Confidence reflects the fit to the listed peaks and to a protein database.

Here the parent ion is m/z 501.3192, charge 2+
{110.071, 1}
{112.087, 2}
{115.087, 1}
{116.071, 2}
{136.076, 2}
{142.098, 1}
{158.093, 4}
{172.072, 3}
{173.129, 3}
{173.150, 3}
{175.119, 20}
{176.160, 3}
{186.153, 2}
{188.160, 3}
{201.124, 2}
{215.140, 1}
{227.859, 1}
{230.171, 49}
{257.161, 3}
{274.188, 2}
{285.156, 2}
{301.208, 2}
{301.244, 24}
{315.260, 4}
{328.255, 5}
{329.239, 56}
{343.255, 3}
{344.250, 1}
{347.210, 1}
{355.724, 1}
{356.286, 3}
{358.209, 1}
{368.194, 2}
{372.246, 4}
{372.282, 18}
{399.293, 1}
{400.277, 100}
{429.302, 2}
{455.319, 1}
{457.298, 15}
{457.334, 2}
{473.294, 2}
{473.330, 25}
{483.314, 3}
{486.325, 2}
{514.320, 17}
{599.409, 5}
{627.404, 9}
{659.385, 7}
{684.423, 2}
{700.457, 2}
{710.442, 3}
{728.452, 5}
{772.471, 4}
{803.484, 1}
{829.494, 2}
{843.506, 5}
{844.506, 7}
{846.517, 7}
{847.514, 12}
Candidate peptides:
1. (tmt)-IGNLTVR (99%)
Molecular formula: C41[13C]4H81N12[15N]O12; Precursor mass error: +0.6 ppm; Share of listed intensity explained: 56%; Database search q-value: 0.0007; Protein match: Without children, isoform B (woc, A8JRE3); Taxon: Drosophila melanogaster; Residues whose order the peaks leave open: none
Annotated peaks: [(112.09, "imm(R-NH3)"), (158.09, "y1-NH3"), (172.07, "internal GN"), (173.13, "internal TV-CO"), (175.12, "y1"), (201.12, "internal TV"), (215.14, "internal LT"), (230.17, "intact tag"), (257.16, "y2-NH3"), (274.19, "y2"), (285.16, "internal GNL"), (315.26, "a1"), (343.26, "b1"), (358.21, "y3-NH3"), (372.28, "a2"), (400.28, "b2"), (486.33, "a3"), (514.32, "b3"), (599.41, "a4"), (627.40, "b4"), (659.39, "y6"), (700.46, "a5"), (710.44, "b5-H2O"), (728.45, "b5")]

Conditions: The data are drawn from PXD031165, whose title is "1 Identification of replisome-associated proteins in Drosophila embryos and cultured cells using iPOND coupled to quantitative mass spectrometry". The sample comes from Drosophila melanogaster. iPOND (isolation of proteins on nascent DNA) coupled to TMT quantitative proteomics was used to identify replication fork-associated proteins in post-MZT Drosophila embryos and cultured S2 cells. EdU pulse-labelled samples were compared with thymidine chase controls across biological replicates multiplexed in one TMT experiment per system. The sample: extract: iPOND streptavidin pull-down of EdU-labelled nascent chromatin; multiplexed conditions: EdU pulse and thymidine chase replicates. Digestion: trypsin. These are HCD spectra.